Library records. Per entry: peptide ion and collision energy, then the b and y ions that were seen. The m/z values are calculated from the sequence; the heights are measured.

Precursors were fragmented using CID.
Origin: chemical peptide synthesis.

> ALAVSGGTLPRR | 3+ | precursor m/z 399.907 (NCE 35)
175.119 1 y1
185.128 10 b2
214.640 1 y3²⁺
256.166 3 b3
271.182 1 y4²⁺
321.706 1 y5²⁺
331.220 1 y2
350.217 1 y6²⁺
355.234 2 b4
378.727 4 y7²⁺
422.243 12 y8²⁺
428.273 1 y3
442.266 1 b5
471.778 10 y9²⁺
499.287 1 b6
507.296 100 y10²⁺
512.301 1 b11²⁺
563.838 1 y11²⁺
642.405 1 y5
657.357 1 b8
867.493 1 b10

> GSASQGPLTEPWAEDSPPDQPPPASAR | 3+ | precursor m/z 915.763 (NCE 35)
299.669 5 y6²⁺
303.130 1 b4
333.188 2 y3
348.195 17 y7²⁺
404.225 2 y4
412.225 3 y8²⁺
431.188 3 b5
469.738 3 y9²⁺
488.210 2 b6
501.278 8 y5
518.265 4 y10²⁺
566.791 74 y11²⁺
585.263 7 b7
598.331 17 y6
610.307 15 y12²⁺
695.383 100 y7
698.347 13 b8
732.342 13 y14²⁺
799.394 18 b9
823.442 26 y8
860.900 17 y16²⁺
909.426 2 y17²⁺
928.437 24 b10
938.469 5 y9
973.948 39 y18²⁺
1024.471 21 y19²⁺
1025.490 13 b11
1035.522 21 y10
1081.013 1 y20²⁺
1129.540 14 y21²⁺
1132.575 21 y11
1158.051 15 y22²⁺
1211.569 9 b12
1219.607 18 y12
1222.080 7 y23²⁺
1265.596 6 y24²⁺
1282.606 6 b13
1301.114 2 y25²⁺
1334.634 4 y13
1344.630 2 y26²⁺
1411.649 5 b14
1463.676 2 y14
1526.676 8 b15
1534.713 1 y15
1613.708 23 b16

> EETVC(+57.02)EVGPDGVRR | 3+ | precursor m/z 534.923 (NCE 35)
166.114 1 y2²⁺
175.119 1 y1
244.159 2 y4²⁺
259.092 1 b2
301.672 1 y5²⁺
331.220 1 y2
350.198 4 y6²⁺
360.140 1 b3
378.709 65 y7²⁺
428.243 14 y8²⁺
430.288 1 y3
459.209 1 b4
487.310 1 y4
492.765 20 y9²⁺
572.780 100 y10²⁺
602.337 2 y5
619.239 1 b5
622.314 15 y11²⁺
672.838 12 y12²⁺
714.825 1 b13²⁺
748.282 1 b6
756.411 1 y7
847.350 1 b7
855.480 1 y8
904.372 1 b8
984.522 1 y9
1116.451 1 b10

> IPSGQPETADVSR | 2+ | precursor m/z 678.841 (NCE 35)
211.144 1 b2
262.151 1 y2
298.176 1 b3
355.198 1 b4
361.219 11 y3
389.190 1 y7²⁺
437.717 5 y8²⁺
476.246 3 y4
483.256 22 b5
501.746 1 y9²⁺
530.257 1 y10²⁺
547.283 3 y5
573.773 1 y11²⁺
580.309 1 b6
622.299 75 y12²⁺
648.331 6 y6
709.352 1 b7
777.374 2 y7
810.399 1 b8
874.427 100 y8
881.436 1 b9
996.463 10 b10
1002.485 3 y9
1059.506 7 y10
1095.532 1 b11
1146.539 14 y11
1182.564 1 b12
1243.591 2 y12

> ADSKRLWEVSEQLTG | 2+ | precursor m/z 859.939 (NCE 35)
274.103 1 b3
290.171 1 y3
402.198 1 b4
418.230 2 y4
429.235 1 b7²⁺
493.756 1 b8²⁺
543.291 4 b9²⁺
547.272 2 y5
558.299 8 b5
586.807 3 b10²⁺
634.304 9 y6
651.328 5 b11²⁺
659.344 2 y11²⁺
671.383 16 b6
715.357 31 b12²⁺
723.391 3 y12²⁺
733.373 7 y7
766.907 100 y13²⁺
771.899 48 b13²⁺
822.423 74 b14²⁺
824.420 6 y14²⁺
862.415 1 y8
986.505 25 b8
1048.495 2 y9
1085.574 58 b9
1161.579 2 y10
1172.606 6 b10
1301.648 15 b11
1317.680 3 y11
1429.707 4 b12
1445.775 1 y12
1542.791 1 b13

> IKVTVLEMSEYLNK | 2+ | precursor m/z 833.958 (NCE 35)
242.186 4 b2
261.156 6 y2
341.255 11 b3
374.240 8 y3
392.252 1 b7²⁺
442.302 6 b4
442.713 6 y7²⁺
501.289 1 b9²⁺
507.234 2 y8²⁺
537.303 31 y4
541.371 41 b5
613.310 3 y10²⁺
647.342 1 b11²⁺
654.455 32 b6
663.834 6 y11²⁺
666.346 17 y5
713.368 3 y12²⁺
753.378 43 y6
760.905 8 b13²⁺
777.416 26 y13²⁺
783.497 28 b7
884.418 39 y7
914.538 23 b8
1001.570 14 b9
1013.461 62 y8
1126.545 100 y9
1130.613 19 b10
1225.613 25 y10
1293.676 14 b11
1326.661 52 y11
1406.760 16 b12
1425.729 49 y12
1520.803 8 b13

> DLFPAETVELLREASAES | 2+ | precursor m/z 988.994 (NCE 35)
306.130 1 y3
376.187 2 b3
393.162 9 y4
464.199 2 y5
473.239 1 b4
488.259 2 y9²⁺
544.277 1 b5
593.241 6 y6
602.314 1 y11²⁺
652.838 1 y12²⁺
673.319 5 b6
692.877 2 b12²⁺
717.360 1 y13²⁺
749.342 60 y7
757.398 8 b13²⁺
774.367 4 b7
792.917 24 b14²⁺
801.404 34 y15²⁺
836.433 16 b15²⁺
871.952 51 b16²⁺
873.435 8 b8
874.939 24 y16²⁺
931.481 3 y17²⁺
936.473 100 b17²⁺
975.511 7 y9
1002.478 3 b9
1104.553 16 y10
1115.562 11 b10
1203.622 5 y11
1228.646 23 b11
1304.669 8 y12
1384.747 19 b12
1433.712 2 y13
1504.749 1 y14
1513.790 7 b13
1584.827 42 b14
1601.802 12 y15
1671.859 12 b15
1742.896 7 b16
1748.870 1 y16
1861.954 1 y17